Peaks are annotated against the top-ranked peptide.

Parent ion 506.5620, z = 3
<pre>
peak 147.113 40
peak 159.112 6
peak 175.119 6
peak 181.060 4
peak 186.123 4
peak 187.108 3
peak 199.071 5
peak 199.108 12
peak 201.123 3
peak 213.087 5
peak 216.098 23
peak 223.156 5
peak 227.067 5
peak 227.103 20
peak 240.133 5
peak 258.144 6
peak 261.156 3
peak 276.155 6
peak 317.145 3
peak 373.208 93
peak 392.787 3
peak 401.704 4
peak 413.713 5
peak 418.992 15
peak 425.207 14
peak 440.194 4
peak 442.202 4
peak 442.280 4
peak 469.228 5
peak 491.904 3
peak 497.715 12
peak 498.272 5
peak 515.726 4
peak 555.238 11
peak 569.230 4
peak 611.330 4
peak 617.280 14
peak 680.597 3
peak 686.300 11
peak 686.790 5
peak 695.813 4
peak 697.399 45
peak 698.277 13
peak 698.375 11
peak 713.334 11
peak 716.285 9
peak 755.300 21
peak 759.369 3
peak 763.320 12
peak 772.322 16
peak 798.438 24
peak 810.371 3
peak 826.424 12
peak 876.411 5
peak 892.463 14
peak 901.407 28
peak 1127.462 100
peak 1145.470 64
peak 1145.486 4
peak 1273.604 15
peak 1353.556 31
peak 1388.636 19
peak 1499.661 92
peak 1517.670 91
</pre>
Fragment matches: 147.113 y1 | 276.155 y2 | 373.208 y3 | 187.108 y3 2+ | 617.280 y5 | 401.704 y7 2+ | 1273.604 y11 | 425.207 y11 3+ | 1388.636 y12 | 716.285 b6 | 901.407 b8 | 515.726 b9 2+ | 1145.470 b10 | 686.300 b12 2+ | 258.144 y2-H2O | 227.067 b2-H2O | 440.194 b4-H2O | 569.230 b5-H2O | 698.277 b6-H2O | 755.300 b7-H2O | 442.202 b8-H2O 2+ | 1127.462 b10-H2O | 1353.556 b12-H2O | 1517.670 precursor | 186.123 GK internal | 199.108 PE-CO internal | 213.087 DP internal | 227.103 PE internal
Potential peptides: {"EDGREEGKEDPEK": 0.99}
Mods: none
Calculated monoisotopic mass: 1516.6641 Da
Mass error: +0.0 ppm
Explained intensity: 62%
Bond coverage: 8 of 12
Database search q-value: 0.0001
Observed mass: 1516.664 Da
Order taken from the database: G3-E6, G7-K8

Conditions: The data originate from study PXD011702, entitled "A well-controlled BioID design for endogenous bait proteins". The specimen is from Homo sapiens. The digesting enzyme was trypsin. Instrument for these spectra: Q Exactive. Where isotope peaks gave a fragment's charge, it was converted to its singly charged m/z.